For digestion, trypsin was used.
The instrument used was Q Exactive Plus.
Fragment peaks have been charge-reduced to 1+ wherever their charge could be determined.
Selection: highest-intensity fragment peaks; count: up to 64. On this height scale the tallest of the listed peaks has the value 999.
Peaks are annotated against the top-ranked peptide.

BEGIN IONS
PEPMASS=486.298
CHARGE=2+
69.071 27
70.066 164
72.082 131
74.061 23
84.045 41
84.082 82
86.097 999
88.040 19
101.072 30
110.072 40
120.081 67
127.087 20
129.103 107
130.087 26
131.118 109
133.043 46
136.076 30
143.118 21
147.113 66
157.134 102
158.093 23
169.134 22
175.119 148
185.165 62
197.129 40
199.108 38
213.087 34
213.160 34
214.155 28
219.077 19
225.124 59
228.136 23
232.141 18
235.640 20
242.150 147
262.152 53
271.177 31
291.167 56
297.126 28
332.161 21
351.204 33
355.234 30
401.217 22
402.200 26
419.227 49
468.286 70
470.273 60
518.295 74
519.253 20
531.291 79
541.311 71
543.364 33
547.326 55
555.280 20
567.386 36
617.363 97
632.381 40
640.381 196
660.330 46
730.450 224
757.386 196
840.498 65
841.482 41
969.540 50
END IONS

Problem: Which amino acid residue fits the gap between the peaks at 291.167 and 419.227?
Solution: gap=128.060; residue=glutamine (Q); residue mass=128.059

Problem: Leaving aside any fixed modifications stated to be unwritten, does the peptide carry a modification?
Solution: Nope.

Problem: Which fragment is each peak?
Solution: [(147.113, "y(1) +K"), (291.167, "y(3) +SG"), (419.227, "y(4) +Q"), (518.295, "y(5) +V"), (617.363, "y(6) +V"), (730.450, "y(7) +L"), (242.150, "b(2) +IQ"), (355.234, "b(3) +L"), (129.103, "y(1)-H2O"), (130.087, "y(1)-NH3"), (401.217, "y(4)-H2O"), (402.200, "y(4)-NH3"), (840.498, "y(8)-H2O"), (841.482, "y(8)-NH3"), (225.124, "b(2)-NH3"), (214.155, "a(2)"), (185.165, "int LV-CO"), (213.160, "int LV"), (228.136, "int VQ"), (72.082, "V immonium"), (84.045, "Q-NH3 immonium"), (84.082, "K-NH3 immonium"), (86.097, "L/I immonium"), (101.072, "Q immonium")]

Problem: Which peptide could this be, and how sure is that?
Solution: IQLVVQSGK (99%)